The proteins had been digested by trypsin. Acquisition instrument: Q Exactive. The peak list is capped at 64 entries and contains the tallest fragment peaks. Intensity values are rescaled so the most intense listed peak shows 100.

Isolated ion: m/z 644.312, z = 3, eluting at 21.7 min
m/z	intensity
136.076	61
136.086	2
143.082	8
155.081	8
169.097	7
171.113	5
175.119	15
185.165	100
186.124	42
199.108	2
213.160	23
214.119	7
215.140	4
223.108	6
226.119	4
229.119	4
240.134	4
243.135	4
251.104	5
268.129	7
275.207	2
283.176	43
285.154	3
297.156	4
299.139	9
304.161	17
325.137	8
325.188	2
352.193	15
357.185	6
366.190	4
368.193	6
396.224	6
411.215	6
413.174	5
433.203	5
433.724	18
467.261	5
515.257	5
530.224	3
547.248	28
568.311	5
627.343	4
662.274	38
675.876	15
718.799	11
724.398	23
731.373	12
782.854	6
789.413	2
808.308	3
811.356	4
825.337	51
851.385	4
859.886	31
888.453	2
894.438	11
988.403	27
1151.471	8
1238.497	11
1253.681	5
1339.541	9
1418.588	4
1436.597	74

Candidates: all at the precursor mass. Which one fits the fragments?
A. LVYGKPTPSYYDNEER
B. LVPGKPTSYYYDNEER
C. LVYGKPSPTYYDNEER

LVPGKPTSYYYDNEER (B). Matched fragment ions of the b and y series: 10 for A, 17 for B and 10 for C.

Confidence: firm
Annotation: imm(Y) at 136.076, int(PG) at 155.081, int(PT-CO) at 171.113, y1+ at 175.119, a2+ at 185.165, int(GK) at 186.124, int(PT) at 199.108, b2+ at 213.160, int(SY-CO) at 223.108, int(SY) at 251.104, int(PGK) at 283.176, y2+ at 304.161, y6++ at 413.174, y3+ at 433.203, y4-NH3+ at 530.224, y4+ at 547.248, int(PGKPTS) at 568.311, y5+ at 662.274, y11++ at 718.799, y12++ at 782.854, y6-NH3+ at 808.308, y13++ at 811.356, y6+ at 825.337, y14++ at 859.886, y7+ at 988.403, y8+ at 1151.471, y9+ at 1238.497, y10+ at 1339.541, y11-H2O+ at 1418.588, y11+ at 1436.597